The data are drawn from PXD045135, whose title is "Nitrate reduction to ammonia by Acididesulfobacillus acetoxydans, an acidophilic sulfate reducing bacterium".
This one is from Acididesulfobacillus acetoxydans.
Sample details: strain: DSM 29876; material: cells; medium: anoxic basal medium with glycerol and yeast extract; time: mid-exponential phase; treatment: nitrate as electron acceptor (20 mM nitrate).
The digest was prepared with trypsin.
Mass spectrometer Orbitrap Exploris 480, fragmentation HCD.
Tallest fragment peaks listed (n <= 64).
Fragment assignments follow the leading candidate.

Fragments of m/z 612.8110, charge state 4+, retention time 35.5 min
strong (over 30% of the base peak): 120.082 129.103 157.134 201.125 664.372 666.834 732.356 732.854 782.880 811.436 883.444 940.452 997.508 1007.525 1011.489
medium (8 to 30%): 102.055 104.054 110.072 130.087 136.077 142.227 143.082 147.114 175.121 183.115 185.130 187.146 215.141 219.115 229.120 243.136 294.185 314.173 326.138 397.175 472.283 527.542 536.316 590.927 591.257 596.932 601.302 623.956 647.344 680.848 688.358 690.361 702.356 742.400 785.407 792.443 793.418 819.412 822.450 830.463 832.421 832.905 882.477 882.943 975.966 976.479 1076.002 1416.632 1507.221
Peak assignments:
m/z 175.121: y_1
m/z 601.302: y_9^2
m/z 666.834: y_10^2
m/z 732.356: y_11^2
m/z 782.880: y_12^2
m/z 832.421: y_13^2
m/z 882.943: y_14^2
m/z 940.452: y_15^2
m/z 975.966: y_16^2
m/z 1011.489: y_17^2
m/z 1076.002: y_18^2
m/z 185.130: b_2
m/z 785.407: b_8
m/z 157.134: a_2
m/z 314.173: int(IEA)
m/z 102.055: E immonium
m/z 104.054: M immonium
m/z 110.072: H immonium
m/z 136.077: Y immonium
m/z 732.854: y_11^2 isotope
m/z 883.444: y_14^2 isotope
Peptide call: AIIEAADTVTMMEEIRHAYQR [0.99]
Modified residues: none
Formula: C104H170N30O34S2
Calculated monoisotopic mass: 2447.1937 Da
Error: +8.6 ppm
Explained intensity: 40%
Bond coverage: 12 of 20
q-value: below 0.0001
From protein: Cob(I)yrinic acid a,c-diamide adenosyltransferase (DEACI_1920, A0A8S0XBI1)
Position in protein: 142-162
Taxon: Acididesulfobacillus acetoxydans
Order not fixed by the main ion series: A1-I2, E13-Q20